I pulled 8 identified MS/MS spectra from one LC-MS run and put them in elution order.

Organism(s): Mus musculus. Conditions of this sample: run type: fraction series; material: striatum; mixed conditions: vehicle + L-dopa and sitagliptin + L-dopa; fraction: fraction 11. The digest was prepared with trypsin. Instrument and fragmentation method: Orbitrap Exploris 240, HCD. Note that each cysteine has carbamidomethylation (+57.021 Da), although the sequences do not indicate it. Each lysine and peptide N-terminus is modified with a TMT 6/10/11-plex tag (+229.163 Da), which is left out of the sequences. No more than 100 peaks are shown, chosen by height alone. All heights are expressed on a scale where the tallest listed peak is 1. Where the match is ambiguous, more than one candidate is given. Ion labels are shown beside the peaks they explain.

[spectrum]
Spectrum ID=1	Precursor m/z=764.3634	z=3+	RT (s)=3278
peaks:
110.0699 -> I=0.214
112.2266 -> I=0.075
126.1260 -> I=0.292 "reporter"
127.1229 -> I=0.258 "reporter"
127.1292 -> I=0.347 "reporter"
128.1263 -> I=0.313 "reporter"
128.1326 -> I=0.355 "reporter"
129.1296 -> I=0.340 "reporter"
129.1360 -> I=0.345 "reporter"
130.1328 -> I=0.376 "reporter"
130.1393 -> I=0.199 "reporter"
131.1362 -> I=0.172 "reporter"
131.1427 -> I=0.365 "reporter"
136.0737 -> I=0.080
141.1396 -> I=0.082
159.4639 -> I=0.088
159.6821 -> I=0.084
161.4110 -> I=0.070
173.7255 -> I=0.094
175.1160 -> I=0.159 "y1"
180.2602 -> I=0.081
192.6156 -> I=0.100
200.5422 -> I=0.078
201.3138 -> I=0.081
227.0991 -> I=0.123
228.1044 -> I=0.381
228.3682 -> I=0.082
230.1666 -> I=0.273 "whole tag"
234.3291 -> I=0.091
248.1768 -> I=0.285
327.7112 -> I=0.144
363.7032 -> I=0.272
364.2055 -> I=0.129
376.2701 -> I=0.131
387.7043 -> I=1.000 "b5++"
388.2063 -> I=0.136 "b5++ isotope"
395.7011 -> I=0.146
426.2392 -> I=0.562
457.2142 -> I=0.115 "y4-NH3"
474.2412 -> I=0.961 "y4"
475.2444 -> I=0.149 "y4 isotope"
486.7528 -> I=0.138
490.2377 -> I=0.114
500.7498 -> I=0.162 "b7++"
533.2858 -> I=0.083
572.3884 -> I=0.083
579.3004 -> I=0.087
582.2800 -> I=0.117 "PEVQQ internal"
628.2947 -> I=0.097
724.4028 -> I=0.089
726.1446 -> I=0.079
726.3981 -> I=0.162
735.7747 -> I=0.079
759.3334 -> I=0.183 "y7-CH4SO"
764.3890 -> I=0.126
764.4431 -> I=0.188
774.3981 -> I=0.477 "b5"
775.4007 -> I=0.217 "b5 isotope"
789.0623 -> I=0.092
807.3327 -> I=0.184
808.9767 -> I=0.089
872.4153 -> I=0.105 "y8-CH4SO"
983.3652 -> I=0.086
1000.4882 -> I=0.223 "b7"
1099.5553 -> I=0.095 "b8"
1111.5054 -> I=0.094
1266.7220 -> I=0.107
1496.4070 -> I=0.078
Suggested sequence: RAMADPEVQQIM(ox)SDPAMR (probable)
Molecular formula: C91[13C]4H160N27[15N]O31S3; Calculated monoisotopic mass: 2290.1071 Da; Matched intensity: 58%; From protein: Stress-induced-phosphoprotein 1 (Stip1, Q60864); Residues: 488-505; Stretches of unproven order: R1-D5, P6-E7, Q9-D14, P15-M17

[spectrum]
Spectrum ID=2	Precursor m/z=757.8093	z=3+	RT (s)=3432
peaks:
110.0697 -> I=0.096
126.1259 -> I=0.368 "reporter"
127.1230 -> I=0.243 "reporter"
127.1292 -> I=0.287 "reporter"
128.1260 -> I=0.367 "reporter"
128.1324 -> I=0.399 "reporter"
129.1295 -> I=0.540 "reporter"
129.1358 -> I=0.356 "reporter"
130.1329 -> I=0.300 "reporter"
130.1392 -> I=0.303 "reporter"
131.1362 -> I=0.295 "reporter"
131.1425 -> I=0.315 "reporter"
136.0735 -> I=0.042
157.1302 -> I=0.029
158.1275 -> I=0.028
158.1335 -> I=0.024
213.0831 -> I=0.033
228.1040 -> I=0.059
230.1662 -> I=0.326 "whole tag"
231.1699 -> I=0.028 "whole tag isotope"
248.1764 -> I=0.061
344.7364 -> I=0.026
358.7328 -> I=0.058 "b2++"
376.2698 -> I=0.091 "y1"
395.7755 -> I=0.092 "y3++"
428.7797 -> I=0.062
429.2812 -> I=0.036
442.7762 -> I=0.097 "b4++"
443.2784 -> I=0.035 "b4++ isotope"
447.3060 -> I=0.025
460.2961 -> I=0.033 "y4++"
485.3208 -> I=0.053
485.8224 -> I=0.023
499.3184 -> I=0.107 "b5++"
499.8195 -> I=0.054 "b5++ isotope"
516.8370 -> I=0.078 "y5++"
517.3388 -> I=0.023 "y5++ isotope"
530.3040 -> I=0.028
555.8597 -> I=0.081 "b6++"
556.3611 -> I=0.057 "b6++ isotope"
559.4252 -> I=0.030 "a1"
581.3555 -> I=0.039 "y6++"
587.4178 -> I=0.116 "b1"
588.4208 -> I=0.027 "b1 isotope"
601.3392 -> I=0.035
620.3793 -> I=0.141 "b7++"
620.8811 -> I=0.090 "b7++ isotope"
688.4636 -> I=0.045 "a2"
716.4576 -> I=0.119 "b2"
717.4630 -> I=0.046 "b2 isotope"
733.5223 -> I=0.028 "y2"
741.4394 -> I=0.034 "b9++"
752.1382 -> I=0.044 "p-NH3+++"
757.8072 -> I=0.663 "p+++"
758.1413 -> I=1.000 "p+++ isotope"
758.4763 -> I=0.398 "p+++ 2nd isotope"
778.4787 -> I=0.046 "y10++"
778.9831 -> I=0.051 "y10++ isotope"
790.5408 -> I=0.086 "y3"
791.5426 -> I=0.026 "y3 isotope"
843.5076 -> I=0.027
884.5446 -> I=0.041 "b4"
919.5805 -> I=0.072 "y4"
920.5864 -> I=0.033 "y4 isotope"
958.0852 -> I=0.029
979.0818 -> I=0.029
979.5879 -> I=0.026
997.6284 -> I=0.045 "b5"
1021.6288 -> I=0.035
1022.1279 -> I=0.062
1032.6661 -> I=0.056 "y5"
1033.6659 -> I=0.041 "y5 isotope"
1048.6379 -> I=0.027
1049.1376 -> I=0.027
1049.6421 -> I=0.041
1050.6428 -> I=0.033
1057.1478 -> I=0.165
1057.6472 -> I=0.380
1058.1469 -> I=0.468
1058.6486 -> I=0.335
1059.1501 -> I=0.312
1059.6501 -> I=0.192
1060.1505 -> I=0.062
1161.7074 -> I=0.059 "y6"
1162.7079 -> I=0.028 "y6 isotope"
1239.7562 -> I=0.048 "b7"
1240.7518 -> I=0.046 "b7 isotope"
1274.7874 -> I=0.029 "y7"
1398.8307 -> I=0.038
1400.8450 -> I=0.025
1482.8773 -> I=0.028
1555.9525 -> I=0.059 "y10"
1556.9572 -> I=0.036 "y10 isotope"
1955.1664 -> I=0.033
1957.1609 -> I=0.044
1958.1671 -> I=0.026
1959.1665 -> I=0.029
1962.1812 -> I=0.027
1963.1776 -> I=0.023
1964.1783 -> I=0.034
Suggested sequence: KEPALLELEGKK (secure)
Molecular formula: C93[13C]16H187N19[15N]4O27; Calculated monoisotopic mass: 2270.4385 Da; Matched intensity: 73%; From protein: Adenylyl cyclase-associated protein 1 (Cap1, P40124); Residues: 316-327; Stretches of unproven order: P3-A4

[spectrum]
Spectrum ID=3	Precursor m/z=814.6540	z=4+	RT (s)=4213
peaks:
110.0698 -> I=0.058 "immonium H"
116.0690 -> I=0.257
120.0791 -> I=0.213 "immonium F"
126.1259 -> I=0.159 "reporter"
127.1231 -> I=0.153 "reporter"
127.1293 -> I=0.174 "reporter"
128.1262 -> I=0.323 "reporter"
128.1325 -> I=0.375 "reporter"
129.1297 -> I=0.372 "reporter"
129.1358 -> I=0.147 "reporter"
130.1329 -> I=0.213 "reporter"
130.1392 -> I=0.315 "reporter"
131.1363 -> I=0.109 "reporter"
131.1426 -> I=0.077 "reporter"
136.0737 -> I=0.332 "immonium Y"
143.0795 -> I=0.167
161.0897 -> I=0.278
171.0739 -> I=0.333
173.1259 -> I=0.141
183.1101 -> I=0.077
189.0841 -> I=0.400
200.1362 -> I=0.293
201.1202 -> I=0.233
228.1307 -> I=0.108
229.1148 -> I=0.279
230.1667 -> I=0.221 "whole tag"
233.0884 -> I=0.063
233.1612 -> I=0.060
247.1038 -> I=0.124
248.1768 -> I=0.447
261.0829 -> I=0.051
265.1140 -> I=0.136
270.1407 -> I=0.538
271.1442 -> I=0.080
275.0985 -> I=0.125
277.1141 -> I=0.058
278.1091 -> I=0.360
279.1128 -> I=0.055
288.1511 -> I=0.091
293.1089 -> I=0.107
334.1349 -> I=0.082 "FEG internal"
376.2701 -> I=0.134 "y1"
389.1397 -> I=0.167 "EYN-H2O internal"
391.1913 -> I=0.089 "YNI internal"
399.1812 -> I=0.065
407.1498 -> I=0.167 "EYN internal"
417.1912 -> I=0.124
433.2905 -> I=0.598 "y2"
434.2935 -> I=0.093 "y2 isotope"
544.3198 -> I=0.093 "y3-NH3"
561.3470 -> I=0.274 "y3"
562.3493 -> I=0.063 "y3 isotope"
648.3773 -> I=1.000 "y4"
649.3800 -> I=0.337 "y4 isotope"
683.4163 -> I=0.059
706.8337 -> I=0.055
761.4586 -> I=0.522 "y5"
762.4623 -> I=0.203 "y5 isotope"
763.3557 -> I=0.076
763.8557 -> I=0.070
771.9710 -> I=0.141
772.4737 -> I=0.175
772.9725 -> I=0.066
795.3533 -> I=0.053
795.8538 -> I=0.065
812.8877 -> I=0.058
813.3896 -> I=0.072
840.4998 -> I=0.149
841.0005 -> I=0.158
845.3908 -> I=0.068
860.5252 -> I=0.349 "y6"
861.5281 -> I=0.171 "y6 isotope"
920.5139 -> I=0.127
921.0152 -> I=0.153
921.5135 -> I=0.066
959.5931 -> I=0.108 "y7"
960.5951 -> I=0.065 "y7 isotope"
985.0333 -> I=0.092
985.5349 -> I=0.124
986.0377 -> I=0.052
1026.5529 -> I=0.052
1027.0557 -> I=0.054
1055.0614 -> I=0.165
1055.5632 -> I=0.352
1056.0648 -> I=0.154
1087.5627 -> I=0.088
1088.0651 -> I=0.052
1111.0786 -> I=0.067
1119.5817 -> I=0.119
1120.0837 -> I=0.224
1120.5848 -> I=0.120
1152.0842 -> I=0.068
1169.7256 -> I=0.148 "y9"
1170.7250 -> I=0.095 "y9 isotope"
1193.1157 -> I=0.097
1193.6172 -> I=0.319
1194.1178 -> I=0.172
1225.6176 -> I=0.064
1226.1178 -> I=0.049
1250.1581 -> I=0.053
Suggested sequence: STVEYNIFEGM(ox)ECHGSPLVVISQGK (probable)
Molecular formula: C137[13C]8H229N33[15N]2O45S2; Calculated monoisotopic mass: 3254.6357 Da; Matched intensity: 47%; From protein: Dihydropyrimidinase-related protein 1 (Crmp1, P97427); Residues: 427-451; Stretches of unproven order: S1-S16, P17-L18

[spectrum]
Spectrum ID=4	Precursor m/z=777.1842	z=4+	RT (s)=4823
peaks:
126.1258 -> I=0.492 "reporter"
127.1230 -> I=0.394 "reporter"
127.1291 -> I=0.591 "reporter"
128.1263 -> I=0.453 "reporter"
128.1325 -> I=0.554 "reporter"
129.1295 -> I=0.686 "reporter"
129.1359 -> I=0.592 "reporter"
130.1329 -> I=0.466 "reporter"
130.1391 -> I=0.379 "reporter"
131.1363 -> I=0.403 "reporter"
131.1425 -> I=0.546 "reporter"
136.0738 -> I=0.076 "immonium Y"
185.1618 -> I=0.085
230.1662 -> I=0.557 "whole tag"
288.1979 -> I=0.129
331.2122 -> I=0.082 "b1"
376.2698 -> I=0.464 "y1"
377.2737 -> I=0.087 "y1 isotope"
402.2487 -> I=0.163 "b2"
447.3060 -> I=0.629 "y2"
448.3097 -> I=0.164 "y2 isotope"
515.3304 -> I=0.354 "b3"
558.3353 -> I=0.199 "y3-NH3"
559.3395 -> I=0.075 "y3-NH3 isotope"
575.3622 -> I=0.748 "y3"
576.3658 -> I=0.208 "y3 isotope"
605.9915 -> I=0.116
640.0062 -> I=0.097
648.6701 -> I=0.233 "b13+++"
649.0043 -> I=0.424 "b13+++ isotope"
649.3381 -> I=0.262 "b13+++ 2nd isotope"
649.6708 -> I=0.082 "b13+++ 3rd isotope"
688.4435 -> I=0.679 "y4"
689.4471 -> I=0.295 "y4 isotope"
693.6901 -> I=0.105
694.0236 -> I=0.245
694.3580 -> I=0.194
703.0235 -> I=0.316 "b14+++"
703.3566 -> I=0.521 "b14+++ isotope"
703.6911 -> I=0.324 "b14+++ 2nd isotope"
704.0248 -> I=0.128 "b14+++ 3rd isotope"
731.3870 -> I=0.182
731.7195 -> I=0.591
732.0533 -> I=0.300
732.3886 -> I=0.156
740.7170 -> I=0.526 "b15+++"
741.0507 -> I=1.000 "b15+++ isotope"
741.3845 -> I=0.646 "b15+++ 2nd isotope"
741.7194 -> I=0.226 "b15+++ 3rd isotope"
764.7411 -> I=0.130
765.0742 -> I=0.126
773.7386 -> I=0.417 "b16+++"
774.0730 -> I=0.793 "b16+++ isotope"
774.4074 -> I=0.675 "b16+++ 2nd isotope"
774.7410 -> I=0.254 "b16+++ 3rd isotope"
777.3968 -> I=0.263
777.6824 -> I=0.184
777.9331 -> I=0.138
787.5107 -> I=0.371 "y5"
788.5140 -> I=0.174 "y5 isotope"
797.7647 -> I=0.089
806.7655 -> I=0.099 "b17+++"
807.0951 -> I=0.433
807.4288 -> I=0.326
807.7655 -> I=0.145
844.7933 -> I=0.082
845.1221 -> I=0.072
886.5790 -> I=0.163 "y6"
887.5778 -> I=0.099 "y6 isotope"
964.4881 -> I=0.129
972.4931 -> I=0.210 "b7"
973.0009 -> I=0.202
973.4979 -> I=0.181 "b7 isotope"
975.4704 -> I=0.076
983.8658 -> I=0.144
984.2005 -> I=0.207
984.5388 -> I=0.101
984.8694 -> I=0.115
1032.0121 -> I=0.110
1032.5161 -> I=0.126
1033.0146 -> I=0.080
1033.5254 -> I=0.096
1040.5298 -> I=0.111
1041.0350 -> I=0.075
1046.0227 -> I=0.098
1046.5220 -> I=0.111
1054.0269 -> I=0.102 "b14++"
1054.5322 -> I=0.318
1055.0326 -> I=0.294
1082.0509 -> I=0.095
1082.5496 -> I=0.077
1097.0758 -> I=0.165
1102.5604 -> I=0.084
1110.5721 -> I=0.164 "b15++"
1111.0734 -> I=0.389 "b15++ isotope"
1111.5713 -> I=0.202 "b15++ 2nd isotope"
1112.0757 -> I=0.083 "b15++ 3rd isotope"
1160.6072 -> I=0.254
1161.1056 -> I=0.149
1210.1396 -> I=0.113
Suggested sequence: TALPNMDREAKEEYLVVIQAK (secure)
Molecular formula: C130[13C]12H236N31[15N]3O40S; Calculated monoisotopic mass: 3104.7512 Da; Matched intensity: 72%; From protein: Cadherin-8 (Cdh8, P97291); Residues: 227-247; Stretches of unproven order: P4-D7, R8-E13

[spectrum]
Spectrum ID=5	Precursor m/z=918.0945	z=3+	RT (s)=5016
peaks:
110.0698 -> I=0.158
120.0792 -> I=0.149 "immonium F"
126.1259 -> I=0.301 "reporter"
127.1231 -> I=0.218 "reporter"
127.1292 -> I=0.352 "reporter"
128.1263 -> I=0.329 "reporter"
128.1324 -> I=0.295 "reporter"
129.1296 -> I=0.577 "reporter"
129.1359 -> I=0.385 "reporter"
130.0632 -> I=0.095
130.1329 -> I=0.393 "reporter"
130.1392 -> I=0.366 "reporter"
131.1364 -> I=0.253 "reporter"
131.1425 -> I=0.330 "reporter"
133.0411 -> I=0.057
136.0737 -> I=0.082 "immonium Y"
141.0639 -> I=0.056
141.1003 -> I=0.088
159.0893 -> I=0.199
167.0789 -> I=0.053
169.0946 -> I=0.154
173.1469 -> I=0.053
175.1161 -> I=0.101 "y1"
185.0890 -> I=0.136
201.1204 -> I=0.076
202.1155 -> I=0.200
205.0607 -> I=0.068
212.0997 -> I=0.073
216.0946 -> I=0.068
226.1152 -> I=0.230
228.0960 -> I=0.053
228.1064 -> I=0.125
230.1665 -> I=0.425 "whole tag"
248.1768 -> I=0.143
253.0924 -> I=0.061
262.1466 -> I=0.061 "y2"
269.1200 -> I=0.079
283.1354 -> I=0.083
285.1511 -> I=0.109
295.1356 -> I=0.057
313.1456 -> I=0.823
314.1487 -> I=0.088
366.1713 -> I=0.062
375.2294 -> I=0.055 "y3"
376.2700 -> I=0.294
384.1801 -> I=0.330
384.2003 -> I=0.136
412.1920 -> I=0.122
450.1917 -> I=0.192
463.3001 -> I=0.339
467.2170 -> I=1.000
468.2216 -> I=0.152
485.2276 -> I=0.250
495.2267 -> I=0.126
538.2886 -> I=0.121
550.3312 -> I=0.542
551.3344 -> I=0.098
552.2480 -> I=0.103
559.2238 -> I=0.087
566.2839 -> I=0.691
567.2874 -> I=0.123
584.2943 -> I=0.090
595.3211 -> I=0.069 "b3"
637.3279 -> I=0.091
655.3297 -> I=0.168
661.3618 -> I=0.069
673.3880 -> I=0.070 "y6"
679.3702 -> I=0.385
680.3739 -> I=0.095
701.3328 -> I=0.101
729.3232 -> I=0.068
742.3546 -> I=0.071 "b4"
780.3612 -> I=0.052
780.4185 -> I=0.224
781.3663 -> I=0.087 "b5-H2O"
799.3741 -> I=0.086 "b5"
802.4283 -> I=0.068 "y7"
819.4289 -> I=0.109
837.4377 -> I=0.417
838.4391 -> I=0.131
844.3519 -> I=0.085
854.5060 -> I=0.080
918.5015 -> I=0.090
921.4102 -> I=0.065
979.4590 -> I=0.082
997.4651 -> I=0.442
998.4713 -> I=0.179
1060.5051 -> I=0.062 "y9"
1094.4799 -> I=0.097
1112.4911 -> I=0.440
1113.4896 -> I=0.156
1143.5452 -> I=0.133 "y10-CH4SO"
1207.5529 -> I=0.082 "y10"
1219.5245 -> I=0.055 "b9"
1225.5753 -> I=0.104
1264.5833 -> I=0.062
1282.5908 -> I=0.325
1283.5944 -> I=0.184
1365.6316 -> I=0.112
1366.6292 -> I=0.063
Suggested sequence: TYTM(ox)GTGFDVNIM(ox)EEEQGIISR (probable)
Molecular formula: C114[13C]4H187N28[15N]O42S2; Calculated monoisotopic mass: 2751.2934 Da; Matched intensity: 30%; From protein: Kinesin-like protein KIF21A (Kif21a, Q9QXL2); Residues: 95-116; Stretches of unproven order: T1-T3, T6-D9, V10-I12, Q17-I19

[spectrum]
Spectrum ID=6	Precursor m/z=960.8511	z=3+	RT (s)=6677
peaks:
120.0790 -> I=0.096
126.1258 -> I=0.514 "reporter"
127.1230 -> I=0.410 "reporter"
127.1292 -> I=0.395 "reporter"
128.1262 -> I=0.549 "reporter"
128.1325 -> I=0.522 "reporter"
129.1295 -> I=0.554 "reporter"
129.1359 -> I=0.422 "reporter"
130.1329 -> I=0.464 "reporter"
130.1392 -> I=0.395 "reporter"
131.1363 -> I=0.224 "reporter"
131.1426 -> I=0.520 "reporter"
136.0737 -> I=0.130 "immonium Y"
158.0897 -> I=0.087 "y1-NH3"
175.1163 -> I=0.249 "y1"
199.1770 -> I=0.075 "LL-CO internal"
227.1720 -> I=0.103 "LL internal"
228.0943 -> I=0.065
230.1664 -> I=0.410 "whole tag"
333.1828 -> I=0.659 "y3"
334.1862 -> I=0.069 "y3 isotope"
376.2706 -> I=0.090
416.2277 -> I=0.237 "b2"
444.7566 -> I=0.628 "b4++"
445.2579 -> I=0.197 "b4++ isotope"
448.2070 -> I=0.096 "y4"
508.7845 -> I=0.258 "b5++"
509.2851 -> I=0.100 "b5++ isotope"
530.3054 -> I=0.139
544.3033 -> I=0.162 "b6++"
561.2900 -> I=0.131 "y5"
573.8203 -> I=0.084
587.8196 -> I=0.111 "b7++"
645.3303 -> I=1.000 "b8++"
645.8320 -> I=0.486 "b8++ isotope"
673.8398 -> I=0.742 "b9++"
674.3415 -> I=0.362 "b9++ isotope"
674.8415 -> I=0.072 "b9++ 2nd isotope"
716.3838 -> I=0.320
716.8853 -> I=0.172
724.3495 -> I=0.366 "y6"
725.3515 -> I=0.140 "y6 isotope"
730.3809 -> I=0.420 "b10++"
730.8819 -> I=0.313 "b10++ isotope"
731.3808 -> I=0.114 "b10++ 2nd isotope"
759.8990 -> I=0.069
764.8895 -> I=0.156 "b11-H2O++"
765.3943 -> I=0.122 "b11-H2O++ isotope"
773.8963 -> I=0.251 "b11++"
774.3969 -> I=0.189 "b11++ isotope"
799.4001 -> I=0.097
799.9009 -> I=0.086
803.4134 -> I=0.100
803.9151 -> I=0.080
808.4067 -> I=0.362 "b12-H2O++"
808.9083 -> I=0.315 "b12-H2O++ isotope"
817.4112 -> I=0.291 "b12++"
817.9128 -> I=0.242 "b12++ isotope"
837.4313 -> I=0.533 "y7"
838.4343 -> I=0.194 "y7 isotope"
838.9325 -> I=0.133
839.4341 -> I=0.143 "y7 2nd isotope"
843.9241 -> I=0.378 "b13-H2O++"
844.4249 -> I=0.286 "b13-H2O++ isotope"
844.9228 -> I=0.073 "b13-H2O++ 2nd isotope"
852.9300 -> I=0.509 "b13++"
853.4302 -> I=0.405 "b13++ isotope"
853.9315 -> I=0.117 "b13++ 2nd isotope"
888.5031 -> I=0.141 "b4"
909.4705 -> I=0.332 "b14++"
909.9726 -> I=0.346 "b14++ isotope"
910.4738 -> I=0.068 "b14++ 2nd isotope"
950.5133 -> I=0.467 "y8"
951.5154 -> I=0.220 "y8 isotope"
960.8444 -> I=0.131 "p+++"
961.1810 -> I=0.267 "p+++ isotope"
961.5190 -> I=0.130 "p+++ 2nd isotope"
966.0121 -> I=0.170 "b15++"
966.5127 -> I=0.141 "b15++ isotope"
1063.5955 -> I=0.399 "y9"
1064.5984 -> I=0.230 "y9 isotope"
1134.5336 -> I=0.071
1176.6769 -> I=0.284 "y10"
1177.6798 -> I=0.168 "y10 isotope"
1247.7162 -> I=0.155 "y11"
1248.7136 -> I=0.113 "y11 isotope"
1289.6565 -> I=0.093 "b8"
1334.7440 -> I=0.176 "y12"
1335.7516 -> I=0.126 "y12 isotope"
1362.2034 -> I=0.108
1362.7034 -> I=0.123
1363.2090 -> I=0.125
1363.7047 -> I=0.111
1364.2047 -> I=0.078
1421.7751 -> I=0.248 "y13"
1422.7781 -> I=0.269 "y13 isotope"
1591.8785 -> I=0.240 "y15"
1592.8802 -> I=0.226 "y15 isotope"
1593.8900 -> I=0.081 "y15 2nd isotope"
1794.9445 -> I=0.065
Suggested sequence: ADKDQASDGLSSALLILYLDSAR (secure)
Molecular formula: C120[13C]8H212N30[15N]2O42; Calculated monoisotopic mass: 2879.5646 Da; Matched intensity: 91%; From protein: Extended synaptotagmin-2 (Esyt2, Q3TZZ7); Residues: 448-470; Stretches of unproven order: A1-D2, K3-D4, S21-A22

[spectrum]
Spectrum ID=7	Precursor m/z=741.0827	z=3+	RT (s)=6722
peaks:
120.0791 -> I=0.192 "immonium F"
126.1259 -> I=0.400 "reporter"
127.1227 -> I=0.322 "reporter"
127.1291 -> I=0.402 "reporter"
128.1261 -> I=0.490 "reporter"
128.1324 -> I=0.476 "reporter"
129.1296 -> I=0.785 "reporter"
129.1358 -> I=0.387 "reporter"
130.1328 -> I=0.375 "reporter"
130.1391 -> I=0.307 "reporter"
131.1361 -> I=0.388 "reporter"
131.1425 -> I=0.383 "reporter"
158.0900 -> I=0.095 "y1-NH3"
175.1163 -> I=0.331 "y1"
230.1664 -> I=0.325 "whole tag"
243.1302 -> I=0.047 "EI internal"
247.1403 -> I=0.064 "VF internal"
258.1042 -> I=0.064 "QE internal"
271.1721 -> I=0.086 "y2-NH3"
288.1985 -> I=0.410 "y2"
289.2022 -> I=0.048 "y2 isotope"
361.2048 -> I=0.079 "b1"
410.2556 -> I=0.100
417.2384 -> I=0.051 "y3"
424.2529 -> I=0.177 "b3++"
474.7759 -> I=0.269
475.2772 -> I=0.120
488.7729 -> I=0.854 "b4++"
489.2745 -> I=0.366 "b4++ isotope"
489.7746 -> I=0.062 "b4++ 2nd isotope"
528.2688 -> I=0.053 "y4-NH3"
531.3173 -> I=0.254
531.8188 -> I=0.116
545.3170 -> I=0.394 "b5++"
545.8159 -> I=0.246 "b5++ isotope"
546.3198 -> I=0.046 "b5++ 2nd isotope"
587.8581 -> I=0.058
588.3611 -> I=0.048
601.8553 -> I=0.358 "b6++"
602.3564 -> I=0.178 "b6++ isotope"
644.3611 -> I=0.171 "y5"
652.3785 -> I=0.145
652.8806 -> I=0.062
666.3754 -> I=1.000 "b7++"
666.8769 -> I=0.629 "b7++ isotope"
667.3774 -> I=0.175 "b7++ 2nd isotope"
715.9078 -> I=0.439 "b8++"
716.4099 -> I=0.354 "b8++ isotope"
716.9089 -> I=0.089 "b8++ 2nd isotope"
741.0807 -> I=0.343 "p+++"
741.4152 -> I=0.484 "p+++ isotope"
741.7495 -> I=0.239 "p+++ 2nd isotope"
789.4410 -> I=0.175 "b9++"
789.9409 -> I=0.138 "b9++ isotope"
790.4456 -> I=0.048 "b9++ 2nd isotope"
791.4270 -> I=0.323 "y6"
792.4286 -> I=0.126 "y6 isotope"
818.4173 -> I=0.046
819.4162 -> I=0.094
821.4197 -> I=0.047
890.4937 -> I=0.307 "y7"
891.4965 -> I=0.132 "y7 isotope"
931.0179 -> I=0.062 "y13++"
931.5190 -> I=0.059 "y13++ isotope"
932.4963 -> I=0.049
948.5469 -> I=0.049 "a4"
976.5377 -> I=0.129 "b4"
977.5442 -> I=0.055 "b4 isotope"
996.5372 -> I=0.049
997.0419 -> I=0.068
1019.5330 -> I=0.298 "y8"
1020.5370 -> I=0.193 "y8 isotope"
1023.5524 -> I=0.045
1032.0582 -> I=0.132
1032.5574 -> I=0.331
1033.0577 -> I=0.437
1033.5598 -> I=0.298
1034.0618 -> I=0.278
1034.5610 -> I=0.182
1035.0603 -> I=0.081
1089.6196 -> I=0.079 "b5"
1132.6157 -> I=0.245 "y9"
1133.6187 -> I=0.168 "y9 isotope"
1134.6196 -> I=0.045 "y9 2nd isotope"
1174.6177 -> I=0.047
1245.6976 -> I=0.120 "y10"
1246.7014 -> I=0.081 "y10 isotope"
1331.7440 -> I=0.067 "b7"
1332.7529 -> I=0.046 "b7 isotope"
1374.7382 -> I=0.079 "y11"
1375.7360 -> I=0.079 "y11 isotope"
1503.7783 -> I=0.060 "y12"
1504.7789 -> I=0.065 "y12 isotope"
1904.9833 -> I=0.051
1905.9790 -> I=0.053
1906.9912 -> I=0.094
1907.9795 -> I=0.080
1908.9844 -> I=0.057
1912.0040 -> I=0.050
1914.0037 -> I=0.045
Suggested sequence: MKEEIIEVFVQELR (secure)
Molecular formula: C95[13C]8H171N21[15N]2O28S; Calculated monoisotopic mass: 2220.2594 Da; Matched intensity: 81%; From protein: Vasodilator-stimulated phosphoprotein (Vasp, P70460); Residues: 357-370; Stretches of unproven order: V10-Q11

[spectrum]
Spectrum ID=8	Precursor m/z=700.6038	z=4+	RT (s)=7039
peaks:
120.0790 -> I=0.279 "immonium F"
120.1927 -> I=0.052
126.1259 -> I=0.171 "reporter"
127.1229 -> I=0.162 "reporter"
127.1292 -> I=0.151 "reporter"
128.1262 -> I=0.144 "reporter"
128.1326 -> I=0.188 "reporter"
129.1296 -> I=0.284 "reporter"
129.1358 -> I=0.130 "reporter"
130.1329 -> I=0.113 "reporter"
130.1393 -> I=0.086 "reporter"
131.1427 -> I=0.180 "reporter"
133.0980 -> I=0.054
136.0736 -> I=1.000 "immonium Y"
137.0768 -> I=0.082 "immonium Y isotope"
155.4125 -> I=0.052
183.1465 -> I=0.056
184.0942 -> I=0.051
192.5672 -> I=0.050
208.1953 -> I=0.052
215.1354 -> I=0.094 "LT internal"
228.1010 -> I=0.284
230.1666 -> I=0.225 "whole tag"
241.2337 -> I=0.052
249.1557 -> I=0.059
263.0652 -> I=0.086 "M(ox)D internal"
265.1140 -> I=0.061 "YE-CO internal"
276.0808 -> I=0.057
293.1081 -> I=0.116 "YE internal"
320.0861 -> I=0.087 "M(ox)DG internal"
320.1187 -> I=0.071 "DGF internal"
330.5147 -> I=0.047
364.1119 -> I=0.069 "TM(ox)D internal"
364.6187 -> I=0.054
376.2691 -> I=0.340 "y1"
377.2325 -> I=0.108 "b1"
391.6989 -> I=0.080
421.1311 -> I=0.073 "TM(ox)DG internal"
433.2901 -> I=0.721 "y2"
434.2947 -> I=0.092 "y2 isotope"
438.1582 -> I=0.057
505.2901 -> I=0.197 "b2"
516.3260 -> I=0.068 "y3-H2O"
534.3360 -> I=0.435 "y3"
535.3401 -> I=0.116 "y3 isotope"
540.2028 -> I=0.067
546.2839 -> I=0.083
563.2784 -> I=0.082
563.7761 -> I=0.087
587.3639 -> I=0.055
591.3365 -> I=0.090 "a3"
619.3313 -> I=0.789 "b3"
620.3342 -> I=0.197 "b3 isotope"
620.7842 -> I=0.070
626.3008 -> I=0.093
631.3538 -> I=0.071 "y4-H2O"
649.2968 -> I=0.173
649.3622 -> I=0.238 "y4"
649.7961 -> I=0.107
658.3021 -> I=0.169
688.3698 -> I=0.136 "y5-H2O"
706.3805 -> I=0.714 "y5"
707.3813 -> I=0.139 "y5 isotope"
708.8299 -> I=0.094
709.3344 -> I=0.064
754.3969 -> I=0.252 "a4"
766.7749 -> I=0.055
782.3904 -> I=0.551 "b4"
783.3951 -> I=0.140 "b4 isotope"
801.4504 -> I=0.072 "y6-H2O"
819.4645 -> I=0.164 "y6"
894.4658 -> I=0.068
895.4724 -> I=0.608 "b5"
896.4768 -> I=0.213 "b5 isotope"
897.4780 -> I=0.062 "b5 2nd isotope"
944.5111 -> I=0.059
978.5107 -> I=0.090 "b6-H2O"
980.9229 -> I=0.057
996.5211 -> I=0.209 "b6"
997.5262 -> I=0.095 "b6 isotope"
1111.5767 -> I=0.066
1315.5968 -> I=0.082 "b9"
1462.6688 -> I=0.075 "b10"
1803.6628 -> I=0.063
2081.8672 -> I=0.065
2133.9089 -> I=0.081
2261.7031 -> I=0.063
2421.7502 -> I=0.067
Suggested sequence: FQNYLTM(ox)DGFLLYELGDTGK (secure)
Molecular formula: C123[13C]8H197N25[15N]2O38S; Calculated monoisotopic mass: 2798.4243 Da; Matched intensity: 79%; From protein: Protein disulfide-isomerase TMX3 (Tmx3, Q8BXZ1); Residues: 231-250; Stretches of unproven order: M7-G9, L11-E14